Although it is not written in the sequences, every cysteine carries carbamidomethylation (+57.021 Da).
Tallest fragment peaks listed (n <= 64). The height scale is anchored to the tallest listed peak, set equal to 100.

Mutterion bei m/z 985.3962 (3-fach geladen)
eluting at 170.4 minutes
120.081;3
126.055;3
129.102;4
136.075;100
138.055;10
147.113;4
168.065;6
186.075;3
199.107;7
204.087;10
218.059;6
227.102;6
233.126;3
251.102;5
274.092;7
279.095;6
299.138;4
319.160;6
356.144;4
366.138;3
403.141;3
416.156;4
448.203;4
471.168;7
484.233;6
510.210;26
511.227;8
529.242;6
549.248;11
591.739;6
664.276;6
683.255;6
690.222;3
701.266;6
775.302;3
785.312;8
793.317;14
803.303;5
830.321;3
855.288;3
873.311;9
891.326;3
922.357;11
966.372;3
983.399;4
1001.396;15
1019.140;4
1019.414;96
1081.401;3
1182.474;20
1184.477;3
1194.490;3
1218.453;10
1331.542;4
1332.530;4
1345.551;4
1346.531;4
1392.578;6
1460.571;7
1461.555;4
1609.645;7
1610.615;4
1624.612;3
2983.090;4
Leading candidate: GCPTLGDEGDTDLYDYYPEEDTEGDK (99%)
Modifications: only the fixed ones
Theoretical neutral mass: 2953.1607 Da
Error: +2.0 ppm
Share of listed intensity explained: 73%
Bond coverage: 16 of 25
Protein: Platelet glycoprotein Ib alpha chain (GP1BA, P07359)
Protein positions: 279-304
Protein's organism: Homo sapiens
Measured neutral mass: 2953.167 Da
Residues whose order the peaks leave open: G1-C2, P3-T4, G6-D12, G24-D25
Marked peaks: 147.113: y1; 319.160: y3; 448.203: y4; 549.248: y5; 664.276: y6; 793.317: y7; 922.357: y8; 1019.414: y9; 510.210: y9++; 1182.474: y10; 591.739: y10++; 1345.551: y11; 1460.571: y12; 218.059: b2; 416.156: b4; 529.242: b5; 1218.453: b12; 1331.542: b13; 129.102: y1-H2O; 775.302: y7-H2O; 1001.396: y9-H2O; 803.303: y13-H2O++; 511.227: b5-H2O; 199.107: PT internal; 227.102: PE internal; 251.102: YD-CO internal; 279.095: YD internal; 356.144: PEE internal; 403.141: EGDT internal; 471.168: PEED internal; 136.075: imm. Y

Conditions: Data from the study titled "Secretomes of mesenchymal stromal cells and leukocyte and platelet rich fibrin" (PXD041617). The analysed material came from Homo sapiens. Conditions of this sample: material: L-PRF conditioned medium; extract: conditioned medium, 3 kDa ultrafiltration. The peptides come from proteins digested with trypsin. Spectra were acquired by HCD fragmentation; the instrument was LTQ Orbitrap Elite.